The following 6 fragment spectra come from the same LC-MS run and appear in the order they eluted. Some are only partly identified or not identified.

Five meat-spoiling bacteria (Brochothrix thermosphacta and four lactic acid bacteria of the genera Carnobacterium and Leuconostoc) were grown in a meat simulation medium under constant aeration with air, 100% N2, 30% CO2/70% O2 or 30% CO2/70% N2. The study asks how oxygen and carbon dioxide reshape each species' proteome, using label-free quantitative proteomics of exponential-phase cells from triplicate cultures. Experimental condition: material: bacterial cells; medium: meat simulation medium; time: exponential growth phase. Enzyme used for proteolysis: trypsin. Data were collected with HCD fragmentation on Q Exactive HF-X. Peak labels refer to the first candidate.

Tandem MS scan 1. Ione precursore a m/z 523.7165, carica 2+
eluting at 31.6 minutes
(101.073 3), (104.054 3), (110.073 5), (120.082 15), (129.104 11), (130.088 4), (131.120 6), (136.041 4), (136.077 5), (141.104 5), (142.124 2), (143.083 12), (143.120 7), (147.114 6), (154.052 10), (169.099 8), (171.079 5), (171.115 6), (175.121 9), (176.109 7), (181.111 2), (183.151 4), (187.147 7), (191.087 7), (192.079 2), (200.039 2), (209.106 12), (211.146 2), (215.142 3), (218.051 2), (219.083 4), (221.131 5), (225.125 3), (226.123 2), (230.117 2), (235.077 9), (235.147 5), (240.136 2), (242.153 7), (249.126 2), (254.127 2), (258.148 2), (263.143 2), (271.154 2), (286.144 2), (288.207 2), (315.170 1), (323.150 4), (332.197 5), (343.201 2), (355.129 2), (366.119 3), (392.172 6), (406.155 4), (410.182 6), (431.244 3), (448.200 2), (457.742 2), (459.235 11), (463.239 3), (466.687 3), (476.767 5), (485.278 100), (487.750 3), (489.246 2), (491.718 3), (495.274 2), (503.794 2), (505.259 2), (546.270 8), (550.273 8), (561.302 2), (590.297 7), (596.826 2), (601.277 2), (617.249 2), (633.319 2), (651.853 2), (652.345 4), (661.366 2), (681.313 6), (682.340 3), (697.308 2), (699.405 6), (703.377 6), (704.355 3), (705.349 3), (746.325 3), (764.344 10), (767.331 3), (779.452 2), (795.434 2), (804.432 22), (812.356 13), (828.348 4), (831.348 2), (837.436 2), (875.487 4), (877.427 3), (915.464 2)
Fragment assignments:
147.114	y1 +K
332.197	y3 +GQ
463.239	y4 +M
550.273	y5 +S
681.313	y6 +M
812.356	y7 +M
235.077	b2 +SM[Oxidation]
366.119	b3 +M
129.104	y1-18
130.088	y1-17
258.148	y2-17
315.170	y3-17
171.079	b2-64
491.718	parent-64^2
101.073	imm Q
104.054	imm M
Match: SM[Oxidation]MMSMGQK
Posterior probability: 0.85
Other possibilities: something else 0.15

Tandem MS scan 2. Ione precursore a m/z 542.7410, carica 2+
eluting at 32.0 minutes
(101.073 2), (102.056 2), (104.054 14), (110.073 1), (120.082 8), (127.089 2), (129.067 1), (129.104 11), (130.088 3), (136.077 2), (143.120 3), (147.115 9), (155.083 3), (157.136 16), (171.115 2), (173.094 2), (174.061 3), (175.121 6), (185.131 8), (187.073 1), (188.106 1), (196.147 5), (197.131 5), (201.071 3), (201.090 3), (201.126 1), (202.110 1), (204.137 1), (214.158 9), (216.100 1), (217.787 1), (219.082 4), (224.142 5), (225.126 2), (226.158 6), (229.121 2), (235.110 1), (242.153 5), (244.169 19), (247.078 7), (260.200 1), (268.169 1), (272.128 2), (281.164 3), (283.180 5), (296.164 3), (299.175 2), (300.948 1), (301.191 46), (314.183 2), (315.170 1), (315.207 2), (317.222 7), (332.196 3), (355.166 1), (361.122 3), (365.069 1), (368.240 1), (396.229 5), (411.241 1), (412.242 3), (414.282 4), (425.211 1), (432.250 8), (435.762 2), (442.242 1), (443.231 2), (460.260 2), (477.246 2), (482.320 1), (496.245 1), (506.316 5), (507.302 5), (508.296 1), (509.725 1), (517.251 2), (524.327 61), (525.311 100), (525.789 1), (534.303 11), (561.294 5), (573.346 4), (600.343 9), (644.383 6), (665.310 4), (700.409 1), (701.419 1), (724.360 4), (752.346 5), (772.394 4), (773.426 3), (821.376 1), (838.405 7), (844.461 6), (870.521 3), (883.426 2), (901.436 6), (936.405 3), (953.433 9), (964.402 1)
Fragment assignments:
147.115	y1 +K
260.200	y2 +L
317.222	y3 +G
432.250	y4 +N[Deamidated]
561.294	y5 +E
724.360	y6 +Y
838.405	y7 +N
953.433	y8 +D
247.078	b2 +MD
361.122	b3 +N
129.104	y1-18
130.088	y1-17
821.376	y7-17
936.405	y8-17
219.082	a2
102.056	imm E
104.054	imm M
136.077	imm Y
Match: MDNYEN[Deamidated]GLK
Posterior probability: 0.99
Other possibilities: none

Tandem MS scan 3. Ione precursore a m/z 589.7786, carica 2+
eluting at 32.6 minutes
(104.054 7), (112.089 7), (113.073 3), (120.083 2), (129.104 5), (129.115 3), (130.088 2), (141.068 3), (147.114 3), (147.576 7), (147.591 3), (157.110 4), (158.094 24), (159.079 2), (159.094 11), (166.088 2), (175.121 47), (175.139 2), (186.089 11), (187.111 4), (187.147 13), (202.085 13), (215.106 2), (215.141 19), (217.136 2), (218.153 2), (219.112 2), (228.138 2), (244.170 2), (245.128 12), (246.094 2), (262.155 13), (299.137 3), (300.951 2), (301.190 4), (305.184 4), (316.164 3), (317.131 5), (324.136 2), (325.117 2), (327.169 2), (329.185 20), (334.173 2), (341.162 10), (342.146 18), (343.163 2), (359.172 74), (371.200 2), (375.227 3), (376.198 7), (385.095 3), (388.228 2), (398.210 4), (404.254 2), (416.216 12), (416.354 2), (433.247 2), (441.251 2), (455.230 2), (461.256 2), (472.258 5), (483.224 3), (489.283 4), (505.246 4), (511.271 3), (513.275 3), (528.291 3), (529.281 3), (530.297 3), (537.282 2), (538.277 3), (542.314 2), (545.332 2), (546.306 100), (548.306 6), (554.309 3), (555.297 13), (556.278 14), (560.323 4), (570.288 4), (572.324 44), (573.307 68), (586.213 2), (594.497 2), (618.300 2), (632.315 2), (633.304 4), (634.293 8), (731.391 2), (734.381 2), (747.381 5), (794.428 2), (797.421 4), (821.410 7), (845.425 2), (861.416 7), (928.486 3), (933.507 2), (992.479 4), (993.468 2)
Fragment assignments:
147.114	y1 +K
244.170	y2 +P
301.190	y3 +G
505.246	y5 +GM[Oxidation]
634.293	y6 +E
747.381	y7 +I
861.416	y8 +N
186.089	b2 +NA
317.131	b3 +M
129.104	y1-18
130.088	y1-17
441.251	y5-64
797.421	y8-64
158.094	a2
104.054	imm M
Match: NAMNIEGM[Oxidation]GPK via the M+1 peak
Posterior probability: 0.90
Other possibilities: none

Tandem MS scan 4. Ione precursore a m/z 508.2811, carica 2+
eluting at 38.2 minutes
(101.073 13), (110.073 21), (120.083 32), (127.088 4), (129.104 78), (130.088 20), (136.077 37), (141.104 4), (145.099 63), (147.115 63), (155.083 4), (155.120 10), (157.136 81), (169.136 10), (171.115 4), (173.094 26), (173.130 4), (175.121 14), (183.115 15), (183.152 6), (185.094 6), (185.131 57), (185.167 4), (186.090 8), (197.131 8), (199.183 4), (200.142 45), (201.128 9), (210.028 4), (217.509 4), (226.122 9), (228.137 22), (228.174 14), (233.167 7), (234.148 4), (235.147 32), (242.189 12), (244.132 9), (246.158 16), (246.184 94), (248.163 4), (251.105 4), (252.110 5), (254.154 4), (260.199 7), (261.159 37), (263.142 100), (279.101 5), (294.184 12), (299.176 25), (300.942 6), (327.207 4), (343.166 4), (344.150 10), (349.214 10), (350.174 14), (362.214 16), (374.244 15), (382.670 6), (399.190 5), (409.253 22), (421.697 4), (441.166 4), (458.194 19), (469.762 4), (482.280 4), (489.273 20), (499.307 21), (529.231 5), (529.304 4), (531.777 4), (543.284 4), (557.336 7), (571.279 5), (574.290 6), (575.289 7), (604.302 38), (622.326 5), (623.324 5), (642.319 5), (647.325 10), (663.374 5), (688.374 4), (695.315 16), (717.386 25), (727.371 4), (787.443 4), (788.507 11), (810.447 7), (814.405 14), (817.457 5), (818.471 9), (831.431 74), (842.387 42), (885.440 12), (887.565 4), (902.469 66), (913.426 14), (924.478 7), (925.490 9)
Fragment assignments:
147.115	y1 +K
261.159	y2 +N
374.244	y3 +I
489.273	y4 +D
604.302	y5 +D
717.386	y6 +L
831.431	y7 +N
902.469	y8 +A
185.131	b2 +IA
299.176	b3 +N
642.319	b6 +LDD
129.104	y1-18
130.088	y1-17
244.132	y2-17
814.405	y7-17
885.440	y8-17
157.136	a2
343.166	int. NLD
344.150	int. LDD
458.194	int. NLDD
Match: IANLDDINK
Posterior probability: 0.99
Other possibilities: none

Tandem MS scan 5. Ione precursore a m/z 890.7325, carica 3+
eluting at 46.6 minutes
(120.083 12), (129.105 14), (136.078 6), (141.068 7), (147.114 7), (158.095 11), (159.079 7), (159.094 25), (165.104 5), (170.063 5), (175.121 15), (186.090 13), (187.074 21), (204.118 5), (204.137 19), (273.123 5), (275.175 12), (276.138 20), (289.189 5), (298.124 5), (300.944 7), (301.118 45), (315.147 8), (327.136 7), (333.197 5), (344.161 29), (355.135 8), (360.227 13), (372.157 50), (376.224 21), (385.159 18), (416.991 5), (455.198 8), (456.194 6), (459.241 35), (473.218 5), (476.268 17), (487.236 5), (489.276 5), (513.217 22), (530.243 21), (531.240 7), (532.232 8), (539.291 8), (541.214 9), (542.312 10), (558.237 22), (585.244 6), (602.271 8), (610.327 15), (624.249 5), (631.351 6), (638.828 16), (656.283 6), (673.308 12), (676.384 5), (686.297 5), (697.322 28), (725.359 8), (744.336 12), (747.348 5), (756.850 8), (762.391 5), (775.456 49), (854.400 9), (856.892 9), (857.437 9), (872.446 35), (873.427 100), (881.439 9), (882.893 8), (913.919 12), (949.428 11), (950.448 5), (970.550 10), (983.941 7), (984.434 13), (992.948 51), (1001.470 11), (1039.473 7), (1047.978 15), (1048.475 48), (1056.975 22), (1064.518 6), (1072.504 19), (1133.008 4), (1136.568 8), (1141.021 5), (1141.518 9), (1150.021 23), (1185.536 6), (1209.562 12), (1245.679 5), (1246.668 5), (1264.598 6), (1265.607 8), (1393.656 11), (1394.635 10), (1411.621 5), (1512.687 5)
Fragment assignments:
147.114	y1 +K
204.137	y2 +G
275.175	y3 +A
376.224	y4 +T
539.291	y5 +Y
610.327	y6 +A
725.359	y7 +D
854.400	y8 +E
1001.470	y9 +F
1072.504	y10 +A
1209.562	y11 +H
1512.687	y13 +TW[Oxidation]
756.850	y13^2
856.892	y15^2 +AE
913.919	y16^2 +N
949.428	y17^2 +A
992.948	y18^2 +S
1056.975	y19^2 +Q
1150.021	y20^2 +W
1185.536	y21^2 +A
187.074	b2 +GE
301.118	b3 +N
372.157	b4 +A
558.237	b5 +W
686.297	b6 +Q
129.105	y1-18
984.434	y9-17
697.322	y12-18^2
983.941	y18-18^2
1047.978	y19-18^2
1048.475	y19-17^2
1141.021	y20-18^2
1141.518	y20-17^2
541.214	b5-17
159.079	a2
273.123	a3
344.161	a4
530.243	a5
158.095	int. NA-28
186.090	int. NA
315.147	int. WQ
473.218	int. AWQS
120.083	imm F
136.078	imm Y
159.094	imm W
Match: GENAWQSANAETW[Oxidation]HAFEDAYTAGK
Posterior probability: 0.75
Other possibilities: something else 0.25

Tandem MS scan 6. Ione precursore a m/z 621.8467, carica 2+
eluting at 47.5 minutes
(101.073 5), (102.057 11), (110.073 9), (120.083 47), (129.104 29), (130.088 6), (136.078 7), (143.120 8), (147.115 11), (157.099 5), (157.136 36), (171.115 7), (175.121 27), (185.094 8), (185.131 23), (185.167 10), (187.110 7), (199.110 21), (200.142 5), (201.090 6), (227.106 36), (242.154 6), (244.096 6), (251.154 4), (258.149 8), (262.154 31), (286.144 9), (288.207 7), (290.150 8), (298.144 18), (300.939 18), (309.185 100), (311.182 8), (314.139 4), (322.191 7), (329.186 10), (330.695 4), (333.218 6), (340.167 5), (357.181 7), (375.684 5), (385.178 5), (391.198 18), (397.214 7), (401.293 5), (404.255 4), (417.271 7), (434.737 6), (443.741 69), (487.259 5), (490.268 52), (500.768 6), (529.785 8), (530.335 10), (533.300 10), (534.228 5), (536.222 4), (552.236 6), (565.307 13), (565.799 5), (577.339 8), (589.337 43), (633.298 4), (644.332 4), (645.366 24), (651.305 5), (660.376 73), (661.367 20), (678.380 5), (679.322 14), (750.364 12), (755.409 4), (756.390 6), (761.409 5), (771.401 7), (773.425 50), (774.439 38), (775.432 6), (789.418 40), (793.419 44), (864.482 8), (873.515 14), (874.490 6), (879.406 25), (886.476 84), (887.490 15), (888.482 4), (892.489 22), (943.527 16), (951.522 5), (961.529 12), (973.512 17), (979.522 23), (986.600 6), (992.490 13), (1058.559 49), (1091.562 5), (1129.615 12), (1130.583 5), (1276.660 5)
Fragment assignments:
175.121	y1 +R
288.207	y2 +I
401.293	y3 +L
530.335	y4 +E
645.366	y5 +D
773.425	y6 +Q
943.527	y8 +GI
1058.559	y9 +N[Deamidated]
529.785	y9^2
565.307	y10^2 +A
185.131	b2 +LA
357.181	b4 +N[Deamidated]G
755.409	y6-18
157.136	a2
329.186	a4
101.073	imm Q
102.057	imm E
Match: LAN[Deamidated]GIQDELIR
Posterior probability: 0.99
Other possibilities: none